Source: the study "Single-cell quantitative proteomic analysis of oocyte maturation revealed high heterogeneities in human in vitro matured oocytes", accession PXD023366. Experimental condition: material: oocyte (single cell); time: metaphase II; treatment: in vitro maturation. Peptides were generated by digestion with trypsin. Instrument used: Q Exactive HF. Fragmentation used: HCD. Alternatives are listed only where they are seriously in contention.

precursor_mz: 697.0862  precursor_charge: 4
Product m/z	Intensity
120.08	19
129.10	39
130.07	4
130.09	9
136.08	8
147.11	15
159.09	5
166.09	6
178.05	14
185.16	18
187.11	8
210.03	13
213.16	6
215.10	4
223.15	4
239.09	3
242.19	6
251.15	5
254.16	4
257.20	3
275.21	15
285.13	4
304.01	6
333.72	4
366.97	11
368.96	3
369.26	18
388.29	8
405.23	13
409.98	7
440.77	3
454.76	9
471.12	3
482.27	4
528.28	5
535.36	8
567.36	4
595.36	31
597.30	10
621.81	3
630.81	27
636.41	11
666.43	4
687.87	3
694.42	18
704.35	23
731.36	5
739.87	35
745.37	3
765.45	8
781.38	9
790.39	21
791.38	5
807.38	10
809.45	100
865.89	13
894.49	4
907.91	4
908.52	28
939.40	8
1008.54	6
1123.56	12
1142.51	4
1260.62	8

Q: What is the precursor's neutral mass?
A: By the relation M = (m/z − 1.00728) × 4, M is 2784.316 Da.

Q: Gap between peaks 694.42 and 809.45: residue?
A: The peaks are 115.03 apart, matching aspartate (D) with residue mass 115.03.

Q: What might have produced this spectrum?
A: LVRPEVDVM[+15.9949]C[+47.9847]TAFHDNEETFLKK
Certainty: probable

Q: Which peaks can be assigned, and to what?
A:
147.11 → y1
275.21 → y2
388.29 → y3
535.36 → y4
636.41 → y5
765.45 → y6
894.49 → y7
1008.54 → y8
1123.56 → y9
1260.62 → y10
630.81 → y10(2+)
704.35 → y11(2+)
739.87 → y12(2+)
790.39 → y13(2+)
865.89 → y14(2+)
939.40 → y15(2+)
213.16 → b2
369.26 → b3
595.36 → b5
694.42 → b6
809.45 → b7
405.23 → b7(2+)
908.52 → b8
454.76 → b8(2+)
528.28 → b9(2+)
129.10 → y1-H2O
130.09 → y1-NH3
257.20 → y2-H2O
621.81 → y10-H2O(2+)
731.36 → y12-NH3(2+)
781.38 → y13-H2O(2+)
185.16 → a2
567.36 → a5
666.43 → a6
187.11 → VD-CO internal
215.10 → VD internal
242.19 → LK internal
254.16 → RP internal
285.13 → FH internal
471.12 → M[+15.9949]C[+47.9847]TA internal
482.27 → VRPE internal
120.08 → immonium F

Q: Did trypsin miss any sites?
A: Count: 1. Location: after K22.